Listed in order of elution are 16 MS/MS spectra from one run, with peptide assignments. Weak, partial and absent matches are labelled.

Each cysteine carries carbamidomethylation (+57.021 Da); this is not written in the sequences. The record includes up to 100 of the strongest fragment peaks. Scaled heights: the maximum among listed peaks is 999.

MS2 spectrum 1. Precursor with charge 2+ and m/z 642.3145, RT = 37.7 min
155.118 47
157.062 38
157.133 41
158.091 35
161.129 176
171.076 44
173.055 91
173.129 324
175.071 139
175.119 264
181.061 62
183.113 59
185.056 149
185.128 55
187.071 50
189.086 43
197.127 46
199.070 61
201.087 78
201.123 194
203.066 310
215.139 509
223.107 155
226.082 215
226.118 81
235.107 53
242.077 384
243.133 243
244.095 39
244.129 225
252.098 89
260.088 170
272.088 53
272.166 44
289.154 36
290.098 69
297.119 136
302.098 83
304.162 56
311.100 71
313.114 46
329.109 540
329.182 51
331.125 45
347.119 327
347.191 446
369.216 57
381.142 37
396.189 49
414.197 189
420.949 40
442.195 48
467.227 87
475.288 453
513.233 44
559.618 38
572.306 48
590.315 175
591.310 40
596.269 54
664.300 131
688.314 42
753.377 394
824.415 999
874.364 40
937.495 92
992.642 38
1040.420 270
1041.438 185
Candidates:
- GSDSIAYDKGEK[Methyl]: likely, 70%
- GSDSIAYDKGE[Methyl]K: long shot, 20%
The site of the modification is ambiguous.
From protein: Alpha-adducin (Add1, Q9QYC0) | Precursor neutral mass: 1282.614 Da
Explained peaks (top candidate): 157.13 IA-28 internal, 161.13 y_1, 173.13 SI-28 internal, 175.07 SD-28 internal, 183.11 SI-18 internal, 185.06 SD-18 internal, 185.13 IA internal, 187.07 GE internal, 201.12 SI internal, 203.07 SD internal, 235.11 AY internal, 242.08 b_3-18, 244.13 DK internal, 260.09 b_3, 272.09 SDS-18 internal, 290.10 SDS internal, 329.11 b_4-18, 329.18 y_3-18, 347.12 b_4, 347.19 y_3, 442.20 b_5-18, 475.29 y_4, 513.23 b_6-18, 572.31 y_5-18, 590.32 y_5, 753.38 y_6, 824.42 y_7, 937.50 y_8

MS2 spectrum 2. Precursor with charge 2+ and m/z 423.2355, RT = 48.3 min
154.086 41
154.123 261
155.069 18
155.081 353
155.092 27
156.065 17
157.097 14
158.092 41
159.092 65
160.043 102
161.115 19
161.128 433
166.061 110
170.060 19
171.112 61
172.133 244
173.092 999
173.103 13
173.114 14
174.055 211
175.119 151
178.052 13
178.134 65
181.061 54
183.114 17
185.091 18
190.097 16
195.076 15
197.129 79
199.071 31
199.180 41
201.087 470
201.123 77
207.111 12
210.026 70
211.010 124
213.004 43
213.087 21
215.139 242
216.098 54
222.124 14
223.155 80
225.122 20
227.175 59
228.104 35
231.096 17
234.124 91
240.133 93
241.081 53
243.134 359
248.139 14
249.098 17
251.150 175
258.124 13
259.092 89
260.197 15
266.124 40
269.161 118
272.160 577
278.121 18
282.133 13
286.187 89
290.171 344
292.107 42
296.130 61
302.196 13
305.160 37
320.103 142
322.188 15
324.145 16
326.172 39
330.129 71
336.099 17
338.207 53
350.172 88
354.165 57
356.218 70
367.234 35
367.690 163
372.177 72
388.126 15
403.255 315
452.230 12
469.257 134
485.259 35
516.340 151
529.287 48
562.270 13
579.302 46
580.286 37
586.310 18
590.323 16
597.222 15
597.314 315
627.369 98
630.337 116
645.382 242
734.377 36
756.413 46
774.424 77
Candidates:
- AEEILEK[Methyl]: likely, 65%
- AEEILE[Methyl]K: long shot, 25%
The site of the modification is ambiguous.
From protein: Large ribosomal subunit protein uL5 (Rpl11, Q9CXW4) | Precursor neutral mass: 844.456 Da
Explained peaks (top candidate): 161.13 y_1, 173.09 a_2, 201.09 b_2, 272.16 y_2-18, 290.17 y_2, 330.13 b_3, 338.21 EIL-18 internal, 354.17 EEI-18 internal, 356.22 EIL internal, 372.18 EEI internal, 403.26 y_3, 485.26 EEIL internal, 516.34 y_4, 627.37 y_5-18, 645.38 y_5, 756.41 y_6-18, 774.42 y_6

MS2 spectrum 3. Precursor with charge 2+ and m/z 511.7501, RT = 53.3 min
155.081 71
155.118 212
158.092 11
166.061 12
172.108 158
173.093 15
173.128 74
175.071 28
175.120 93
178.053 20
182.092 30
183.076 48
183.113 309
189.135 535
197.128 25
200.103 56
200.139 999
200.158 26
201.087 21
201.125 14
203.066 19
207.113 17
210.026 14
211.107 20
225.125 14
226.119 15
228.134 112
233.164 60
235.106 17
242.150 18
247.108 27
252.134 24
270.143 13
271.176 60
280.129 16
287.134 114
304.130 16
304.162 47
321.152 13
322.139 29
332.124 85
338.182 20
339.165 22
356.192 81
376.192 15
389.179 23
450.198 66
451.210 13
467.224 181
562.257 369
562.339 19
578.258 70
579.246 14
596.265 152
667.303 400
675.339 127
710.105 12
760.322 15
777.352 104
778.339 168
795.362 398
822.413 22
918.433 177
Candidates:
- NLQAEYD[Methyl]R: likely, 65%
- NLQAEYDR[Methyl]: long shot, 25%
The site of the modification is ambiguous.
From protein: Dystrophin (Dmd, P11531) | Precursor neutral mass: 1021.486 Da
Explained peaks (top candidate): 158.09 y_1-17, 172.11 QA-28 internal, 173.09 AE-28 internal, 175.12 y_1, 183.08 AE-18 internal, 200.10 QA internal, 200.14 a_2, 201.09 AE internal, 211.11 b_2-17, 228.13 b_2, 242.15 LQ internal, 287.13 y_2-17, 304.16 y_2, 338.18 b_3-18, 339.17 b_3-17, 356.19 b_3, 389.18 y_6-18^2, 450.20 y_3-17, 467.22 y_3, 578.26 y_4-18, 579.25 y_4-17, 596.27 y_4, 667.30 y_5, 777.35 y_6-18, 778.34 y_6-17, 795.36 y_6

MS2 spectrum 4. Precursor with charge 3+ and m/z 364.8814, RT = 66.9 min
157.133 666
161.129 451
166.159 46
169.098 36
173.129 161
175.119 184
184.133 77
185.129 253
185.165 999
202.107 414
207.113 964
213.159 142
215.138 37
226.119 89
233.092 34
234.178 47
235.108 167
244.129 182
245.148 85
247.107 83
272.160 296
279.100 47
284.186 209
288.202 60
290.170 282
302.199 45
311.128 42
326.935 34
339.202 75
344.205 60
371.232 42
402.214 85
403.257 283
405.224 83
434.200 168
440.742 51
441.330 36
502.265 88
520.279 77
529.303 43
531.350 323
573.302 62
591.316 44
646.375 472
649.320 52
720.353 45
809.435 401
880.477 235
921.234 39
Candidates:
- VLAYDKLEK[Methyl]: toss-up, 55%
- VLAYDKLE[Methyl]K: long shot, 35%
The site of the modification is ambiguous.
From protein: Myosin-10 (Myh10, Q61879) | Precursor neutral mass: 1091.622 Da
Explained peaks (top candidate): 157.13 LA-28 internal, 161.13 y_1, 185.13 LA internal, 185.17 a_2, 207.11 AY-28 internal, 213.16 b_2, 235.11 AY internal, 244.13 DK internal, 272.16 y_2-18, 290.17 y_2, 371.23 KLE internal, 403.26 y_3, 405.22 y_6^2, 440.74 y_7^2, 520.28 YDKL internal, 531.35 y_4, 646.38 y_5, 809.44 y_6, 880.48 y_7

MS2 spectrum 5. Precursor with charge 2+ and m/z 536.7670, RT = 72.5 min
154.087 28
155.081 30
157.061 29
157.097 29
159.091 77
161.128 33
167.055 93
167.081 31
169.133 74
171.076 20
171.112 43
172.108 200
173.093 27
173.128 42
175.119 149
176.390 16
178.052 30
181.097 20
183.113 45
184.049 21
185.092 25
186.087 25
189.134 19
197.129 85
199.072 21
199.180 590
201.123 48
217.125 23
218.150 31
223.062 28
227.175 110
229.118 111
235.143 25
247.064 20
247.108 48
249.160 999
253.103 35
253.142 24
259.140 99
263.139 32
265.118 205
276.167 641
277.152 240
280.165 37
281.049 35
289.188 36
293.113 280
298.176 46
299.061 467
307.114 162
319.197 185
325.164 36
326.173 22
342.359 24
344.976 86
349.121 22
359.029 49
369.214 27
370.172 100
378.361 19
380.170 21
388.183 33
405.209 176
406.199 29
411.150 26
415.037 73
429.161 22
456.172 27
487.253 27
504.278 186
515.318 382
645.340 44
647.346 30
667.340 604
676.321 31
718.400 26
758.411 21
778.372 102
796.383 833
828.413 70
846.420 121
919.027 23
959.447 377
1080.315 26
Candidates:
- IYEYVESR[Methyl]: very likely, 85%
- anything else: long shot, 15%
From protein: U4/U6 small nuclear ribonucleoprotein Prp31 (Prpf31, Q8CCF0) | Precursor neutral mass: 1071.519 Da
Explained peaks: 172.11 y_1-17, 189.13 y_1, 201.12 VE-28 internal, 229.12 VE internal, 235.14 YV-28 internal, 249.16 a_2, 263.14 YV internal, 265.12 YE-28 internal, 276.17 y_2, 277.15 b_2, 293.11 YE internal, 388.18 b_3-18, 405.21 y_3, 406.20 b_3, 487.25 y_4-17, 504.28 y_4, 667.34 y_5, 778.37 y_6-18, 796.38 y_6, 959.45 y_7

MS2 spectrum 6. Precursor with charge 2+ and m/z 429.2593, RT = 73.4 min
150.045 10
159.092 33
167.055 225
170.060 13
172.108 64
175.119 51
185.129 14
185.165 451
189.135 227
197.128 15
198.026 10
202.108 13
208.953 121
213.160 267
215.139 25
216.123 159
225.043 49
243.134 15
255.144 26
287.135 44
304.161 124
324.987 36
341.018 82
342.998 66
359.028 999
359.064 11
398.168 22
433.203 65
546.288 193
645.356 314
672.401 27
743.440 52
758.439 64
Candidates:
- VLVLEDR[Methyl]: likely, 75%
- VLVLED[Methyl]R: long shot, 15%
The site of the modification is ambiguous.
From protein: Microtubule-associated protein 1A (Map1a, Q9QYR6) | Precursor neutral mass: 856.504 Da
Explained peaks (top candidate): 172.11 y_1-17, 185.17 a_2, 189.14 y_1, 213.16 b_2, 215.14 LE-28 internal, 243.13 LE internal, 287.14 y_2-17, 304.16 y_2, 433.20 y_3, 546.29 y_4, 645.36 y_5, 758.44 y_6

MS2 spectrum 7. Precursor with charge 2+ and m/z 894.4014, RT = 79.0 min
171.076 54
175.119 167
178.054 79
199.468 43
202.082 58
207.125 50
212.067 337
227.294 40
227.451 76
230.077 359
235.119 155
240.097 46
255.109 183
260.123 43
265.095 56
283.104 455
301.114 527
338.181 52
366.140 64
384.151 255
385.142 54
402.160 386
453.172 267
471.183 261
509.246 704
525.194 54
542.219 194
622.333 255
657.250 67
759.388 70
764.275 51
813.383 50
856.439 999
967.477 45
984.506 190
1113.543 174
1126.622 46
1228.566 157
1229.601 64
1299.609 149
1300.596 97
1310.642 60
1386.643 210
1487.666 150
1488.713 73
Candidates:
- [Formyl]-NSATSADEQPHIGNYR: very likely, 90%
From protein: Serine/threonine-protein kinase MARK2 (Mark2, Q05512) | Precursor neutral mass: 1786.788 Da
Explained peaks: 175.12 y_1, 202.08 a_2, 207.13 PH-28 internal, 212.07 b_2-18, 230.08 b_2, 235.12 PH internal, 260.12 SAT internal, 283.10 b_3-18, 301.11 b_3, 338.18 y_2, 384.15 b_4-18, 402.16 b_4, 471.18 b_5-18, 509.25 y_4, 542.22 b_6-18, 622.33 y_5, 657.25 b_7-18, 759.39 y_6, 856.44 y_7, 967.48 y_8-17, 984.51 y_8, 1113.54 y_9, 1228.57 y_10, 1299.61 y_11, 1386.64 y_12

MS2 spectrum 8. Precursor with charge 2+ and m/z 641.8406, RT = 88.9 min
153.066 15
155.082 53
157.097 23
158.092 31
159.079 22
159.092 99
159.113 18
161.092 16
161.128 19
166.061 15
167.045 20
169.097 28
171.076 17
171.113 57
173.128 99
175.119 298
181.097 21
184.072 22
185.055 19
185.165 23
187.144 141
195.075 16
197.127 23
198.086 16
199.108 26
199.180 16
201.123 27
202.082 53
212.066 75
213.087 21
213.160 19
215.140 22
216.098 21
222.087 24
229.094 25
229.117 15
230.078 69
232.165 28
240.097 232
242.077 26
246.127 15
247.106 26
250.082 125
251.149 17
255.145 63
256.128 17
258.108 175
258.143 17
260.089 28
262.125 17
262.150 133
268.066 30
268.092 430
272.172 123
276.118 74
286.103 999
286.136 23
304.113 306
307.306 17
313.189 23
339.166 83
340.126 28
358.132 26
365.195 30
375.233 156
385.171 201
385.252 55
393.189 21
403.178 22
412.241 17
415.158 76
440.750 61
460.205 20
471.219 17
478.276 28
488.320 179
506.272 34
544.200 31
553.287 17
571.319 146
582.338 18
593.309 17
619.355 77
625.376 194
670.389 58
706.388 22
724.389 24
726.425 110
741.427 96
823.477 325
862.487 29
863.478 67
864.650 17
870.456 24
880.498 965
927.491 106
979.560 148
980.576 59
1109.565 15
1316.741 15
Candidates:
- [Formyl]-SSTVGPTHLLSR: very likely, 85%
- anything else: long shot, 15%
From protein: Rab11 family-interacting protein 2 (Rab11fip2, G3XA57) | Precursor neutral mass: 1281.667 Da
Explained peaks: 155.08 GP internal, 157.10 VG internal, 158.09 y_1-17, 171.11 PT-28 internal, 173.13 TV-28 internal, 175.12 y_1, 181.10 PT-18 internal, 185.06 b_2-18, 199.11 PT internal, 201.12 TV internal, 251.15 HL internal, 256.13 GPT internal, 258.14 TVG internal, 262.15 y_2, 276.12 a_3, 286.10 b_3-18, 304.11 b_3, 375.23 y_3, 385.17 b_4-18, 393.19 GPTH internal, 403.18 b_4, 412.24 y_7^2, 440.75 y_8^2, 460.21 b_5, 488.32 y_4, 625.38 y_5, 726.43 y_6, 823.48 y_7, 862.49 y_8-18, 863.48 y_8-17, 880.50 y_8, 979.56 y_9

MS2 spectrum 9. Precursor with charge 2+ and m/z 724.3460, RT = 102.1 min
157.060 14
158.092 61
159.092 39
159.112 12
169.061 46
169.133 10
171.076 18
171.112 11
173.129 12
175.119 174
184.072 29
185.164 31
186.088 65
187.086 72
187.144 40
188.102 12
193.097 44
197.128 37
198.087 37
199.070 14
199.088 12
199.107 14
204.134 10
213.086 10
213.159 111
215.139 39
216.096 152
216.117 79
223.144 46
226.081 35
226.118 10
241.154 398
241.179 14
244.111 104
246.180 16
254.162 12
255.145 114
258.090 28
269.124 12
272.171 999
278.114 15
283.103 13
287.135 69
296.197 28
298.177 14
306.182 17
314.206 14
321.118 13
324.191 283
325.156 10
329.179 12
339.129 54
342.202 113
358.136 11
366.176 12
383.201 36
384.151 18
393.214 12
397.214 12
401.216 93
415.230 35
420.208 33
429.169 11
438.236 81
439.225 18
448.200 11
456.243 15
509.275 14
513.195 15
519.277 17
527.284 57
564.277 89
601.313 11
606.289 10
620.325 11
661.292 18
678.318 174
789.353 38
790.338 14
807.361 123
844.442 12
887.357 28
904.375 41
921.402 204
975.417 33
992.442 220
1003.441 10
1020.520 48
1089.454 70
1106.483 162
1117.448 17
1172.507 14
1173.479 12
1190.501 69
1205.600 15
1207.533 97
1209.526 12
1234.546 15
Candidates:
- [Formyl]-VITNANENYEPR: very likely, 85%
- anything else: long shot, 15%
Precursor neutral mass: 1446.677 Da
Explained peaks: 158.09 y_1-17, 175.12 y_1, 186.09 NA internal, 187.14 IT-28 internal, 188.10 TN-28 internal, 197.13 IT-18 internal, 198.09 TN-18 internal, 213.16 a_2, 215.14 IT internal, 216.10 TN internal, 223.14 b_2-18, 241.15 b_2, 254.16 y_2-18, 255.15 y_2-17, 269.12 TNA-18 internal, 272.17 y_2, 278.11 NY internal, 287.14 TNA internal, 314.21 a_3, 324.19 b_3-18, 329.18 ITN internal, 342.20 b_3, 358.14 NEN internal, 383.20 y_3-18, 401.22 y_3, 429.17 NANE internal, 438.24 b_4-18, 456.24 b_4, 509.28 b_5-18, 527.28 b_5, 564.28 y_4, 661.29 y_5-17, 678.32 y_5, 789.35 y_6-18, 790.34 y_6-17, 807.36 y_6, 904.38 y_7-17, 921.40 y_7, 975.42 y_8-17, 992.44 y_8, 1089.45 y_9-17, 1106.48 y_9, 1190.50 y_10-17, 1207.53 y_10

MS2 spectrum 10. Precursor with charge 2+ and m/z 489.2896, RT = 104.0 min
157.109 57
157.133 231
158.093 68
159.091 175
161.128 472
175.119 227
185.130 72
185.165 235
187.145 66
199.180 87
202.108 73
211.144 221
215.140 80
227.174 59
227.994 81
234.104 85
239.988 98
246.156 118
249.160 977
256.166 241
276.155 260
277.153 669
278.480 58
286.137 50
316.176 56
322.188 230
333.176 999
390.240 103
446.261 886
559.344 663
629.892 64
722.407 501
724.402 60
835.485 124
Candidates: no peptide assigned
Precursor neutral mass: 976.565 Da

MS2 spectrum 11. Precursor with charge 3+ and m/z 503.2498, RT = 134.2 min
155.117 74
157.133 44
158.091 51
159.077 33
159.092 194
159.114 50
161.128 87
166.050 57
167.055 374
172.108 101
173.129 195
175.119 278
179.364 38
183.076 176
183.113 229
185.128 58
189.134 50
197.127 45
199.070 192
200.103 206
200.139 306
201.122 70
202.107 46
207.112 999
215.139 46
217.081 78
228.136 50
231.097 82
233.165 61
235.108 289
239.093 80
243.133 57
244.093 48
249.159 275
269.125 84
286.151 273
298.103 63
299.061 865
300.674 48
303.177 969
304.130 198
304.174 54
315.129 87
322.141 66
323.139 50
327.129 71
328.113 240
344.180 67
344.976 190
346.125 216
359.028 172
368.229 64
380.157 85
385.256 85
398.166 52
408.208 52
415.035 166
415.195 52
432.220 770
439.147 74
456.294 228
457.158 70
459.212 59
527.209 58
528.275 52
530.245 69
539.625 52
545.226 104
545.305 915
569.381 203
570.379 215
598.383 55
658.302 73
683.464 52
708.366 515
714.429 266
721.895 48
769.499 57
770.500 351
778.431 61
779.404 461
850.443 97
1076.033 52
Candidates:
- AQDTELAAYLENR[Methyl]: very likely, 85%
- anything else: long shot, 15%
From protein: Diacylglycerol kinase zeta (Dgkz, Q80UP3) | Precursor neutral mass: 1506.728 Da
Explained peaks: 172.11 a_2, 183.08 b_2-17, 189.13 y_1, 200.10 b_2, 286.15 y_2-17, 298.10 b_3-17, 303.18 y_2, 315.13 b_3, 328.11 DTE-18 internal, 344.18 TEL internal, 346.13 DTE internal, 398.17 b_4-18, 415.20 y_3-17, 432.22 y_3, 527.21 b_5-18, 528.28 y_4-17, 545.23 b_5, 545.31 y_4, 658.30 b_6, 708.37 y_5, 779.40 y_6, 850.44 y_7

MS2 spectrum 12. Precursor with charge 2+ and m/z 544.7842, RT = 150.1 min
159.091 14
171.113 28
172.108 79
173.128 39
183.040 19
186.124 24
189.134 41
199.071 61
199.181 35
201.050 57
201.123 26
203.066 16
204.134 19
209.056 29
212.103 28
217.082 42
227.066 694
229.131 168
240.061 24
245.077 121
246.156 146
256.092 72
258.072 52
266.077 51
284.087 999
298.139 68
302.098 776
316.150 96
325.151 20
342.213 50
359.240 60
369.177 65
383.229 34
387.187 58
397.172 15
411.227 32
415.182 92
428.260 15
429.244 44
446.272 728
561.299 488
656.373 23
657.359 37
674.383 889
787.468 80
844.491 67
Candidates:
- EGDLLTK[Formyl]ER: long shot, 30%
- EGDLLT[Formyl]KER: long shot, 10%
- anything else: toss-up, 60%
The site of the modification is ambiguous.
Precursor neutral mass: 1087.554 Da
Explained peaks (top candidate): 284.09 b_3-18, 302.10 b_3, 387.19 a_4, 397.17 b_4-18, 415.18 b_4, 561.30 y_4, 656.37 y_5-18, 657.36 y_5-17, 674.38 y_5, 787.47 y_6

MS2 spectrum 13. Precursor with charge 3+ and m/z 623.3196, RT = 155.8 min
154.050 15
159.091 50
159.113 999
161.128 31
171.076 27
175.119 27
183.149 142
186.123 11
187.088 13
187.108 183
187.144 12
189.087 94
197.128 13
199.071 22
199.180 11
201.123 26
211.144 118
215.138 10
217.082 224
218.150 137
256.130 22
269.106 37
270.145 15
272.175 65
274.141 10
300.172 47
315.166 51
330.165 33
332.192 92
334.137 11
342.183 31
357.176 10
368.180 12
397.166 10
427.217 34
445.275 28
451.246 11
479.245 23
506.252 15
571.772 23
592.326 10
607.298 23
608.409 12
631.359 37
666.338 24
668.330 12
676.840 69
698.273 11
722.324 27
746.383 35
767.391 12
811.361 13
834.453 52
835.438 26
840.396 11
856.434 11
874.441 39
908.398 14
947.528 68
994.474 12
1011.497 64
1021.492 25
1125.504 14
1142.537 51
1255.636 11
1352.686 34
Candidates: no reliable match
Precursor neutral mass: 1866.937 Da

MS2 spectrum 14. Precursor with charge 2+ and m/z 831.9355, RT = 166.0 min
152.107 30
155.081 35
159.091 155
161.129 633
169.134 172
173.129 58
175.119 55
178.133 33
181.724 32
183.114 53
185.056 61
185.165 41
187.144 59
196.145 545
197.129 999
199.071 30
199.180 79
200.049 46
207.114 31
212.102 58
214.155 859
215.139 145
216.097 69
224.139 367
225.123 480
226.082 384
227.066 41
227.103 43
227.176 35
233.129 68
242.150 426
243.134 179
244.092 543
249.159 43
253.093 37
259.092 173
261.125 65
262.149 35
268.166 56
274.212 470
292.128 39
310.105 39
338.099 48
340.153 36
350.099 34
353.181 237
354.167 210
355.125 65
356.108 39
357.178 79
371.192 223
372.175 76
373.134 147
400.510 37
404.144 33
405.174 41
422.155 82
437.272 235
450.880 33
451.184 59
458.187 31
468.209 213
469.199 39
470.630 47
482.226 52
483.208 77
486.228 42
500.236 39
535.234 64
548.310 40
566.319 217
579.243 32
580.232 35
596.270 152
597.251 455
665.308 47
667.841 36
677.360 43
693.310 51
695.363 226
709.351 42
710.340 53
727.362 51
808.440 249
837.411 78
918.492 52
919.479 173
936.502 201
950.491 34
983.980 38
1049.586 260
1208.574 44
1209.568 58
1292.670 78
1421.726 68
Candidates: no reliable match
Precursor neutral mass: 1661.856 Da

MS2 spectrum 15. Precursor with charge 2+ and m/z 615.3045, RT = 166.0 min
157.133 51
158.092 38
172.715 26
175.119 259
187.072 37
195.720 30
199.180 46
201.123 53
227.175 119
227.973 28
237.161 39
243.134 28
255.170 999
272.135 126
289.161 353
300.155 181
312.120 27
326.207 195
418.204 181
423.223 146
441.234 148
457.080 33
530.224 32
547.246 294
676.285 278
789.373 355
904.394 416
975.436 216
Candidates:
- [Formyl]-ILADLEEENR: very likely, 85%
- anything else: long shot, 15%
From protein: Dystrophin (Dmd, P11531) | Precursor neutral mass: 1228.594 Da
Explained peaks: 158.09 y_1-17, 175.12 y_1, 187.07 AD internal, 227.18 a_2, 237.16 b_2-18, 243.13 LE internal, 255.17 b_2, 272.14 y_2-17, 289.16 y_2, 300.16 LAD internal, 326.21 b_3, 418.20 y_3, 423.22 b_4-18, 441.23 b_4, 530.22 y_4-17, 547.25 y_4, 676.29 y_5, 789.37 y_6, 904.39 y_7, 975.44 y_8

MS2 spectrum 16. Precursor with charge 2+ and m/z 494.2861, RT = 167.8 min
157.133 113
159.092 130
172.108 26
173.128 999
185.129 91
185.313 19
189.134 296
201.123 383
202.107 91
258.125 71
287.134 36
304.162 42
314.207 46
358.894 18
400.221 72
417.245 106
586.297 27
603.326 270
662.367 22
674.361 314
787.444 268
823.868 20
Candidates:
- SLLAWLDR[Methyl]: very likely, 85%
- anything else: long shot, 15%
From protein: Connector enhancer of kinase suppressor of ras 2 (Cnksr2, Q80YA9) | Precursor neutral mass: 986.558 Da
Explained peaks: 157.13 LA-28 internal, 159.09 Imm-W, 172.11 y_1-17, 173.13 a_2, 185.13 LA internal, 189.13 y_1, 201.12 b_2, 258.13 AW internal, 287.13 y_2-17, 304.16 y_2, 314.21 b_3, 400.22 y_3-17, 417.25 y_3, 586.30 y_4-17, 603.33 y_4, 674.36 y_5, 787.44 y_6

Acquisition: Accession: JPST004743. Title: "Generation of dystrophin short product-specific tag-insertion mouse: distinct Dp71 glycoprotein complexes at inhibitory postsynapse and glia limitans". The material is from Mus musculus. enzyme=trypsin. Precursors were fragmented using HCD; instrument: Q Exactive.